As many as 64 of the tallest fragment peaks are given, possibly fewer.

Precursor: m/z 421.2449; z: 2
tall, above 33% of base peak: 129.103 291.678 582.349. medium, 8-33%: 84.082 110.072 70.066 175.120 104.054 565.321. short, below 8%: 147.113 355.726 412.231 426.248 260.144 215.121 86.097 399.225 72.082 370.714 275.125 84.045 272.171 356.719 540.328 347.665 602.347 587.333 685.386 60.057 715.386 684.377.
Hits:
1. MKPGRPR | very likely, 95%
Mods: none
Molecular formula: C35H64N14O8S
Precursor error: +0.0 ppm
Cleavages seen: 4 of 6
Stretches of unproven order: P3-R5
Assigned peaks: 70.066 = immonium P; 84.082 = immonium K-17; 104.054 = immonium M; 175.120 = y1; 260.144 = b2; 272.171 = y2; 291.678 = y5^2+; 355.726 = y6^2+; 565.321 = y5-17; 582.349 = y5

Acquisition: The sample was prepared from Mus musculus. Proteolysis: trypsin. MS2 spectra: HCD, acquired on Q Exactive HF-X.